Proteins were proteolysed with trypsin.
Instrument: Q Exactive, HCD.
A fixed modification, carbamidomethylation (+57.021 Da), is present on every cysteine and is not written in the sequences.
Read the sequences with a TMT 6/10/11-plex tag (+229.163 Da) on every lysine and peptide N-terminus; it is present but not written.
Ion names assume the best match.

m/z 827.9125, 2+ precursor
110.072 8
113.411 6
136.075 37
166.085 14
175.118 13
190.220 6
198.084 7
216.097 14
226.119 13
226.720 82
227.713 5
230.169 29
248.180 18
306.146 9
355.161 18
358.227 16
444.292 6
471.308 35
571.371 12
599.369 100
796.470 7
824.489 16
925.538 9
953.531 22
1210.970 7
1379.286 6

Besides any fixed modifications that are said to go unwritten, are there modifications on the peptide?
Negative.

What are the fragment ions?
Y immonium = 136.075 | y1 = 166.085 | internal NT-H2O = 198.084 | internal NT = 216.097 | internal QP = 226.119 | whole tag = 230.169 | y3-H2O = 306.146 | internal PQE = 355.161 | b1 = 358.227 | b2 = 471.308 | a3 = 571.371 | b3 = 599.369 | b5 = 824.489 | a6 = 925.538 | b6 = 953.531

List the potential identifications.
QLQPQEYNTGTF
Probability: 99%

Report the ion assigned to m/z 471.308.
The peak at m/z 471.308 belongs to b2, i.e. the first 2 residues (QL), charge 1+.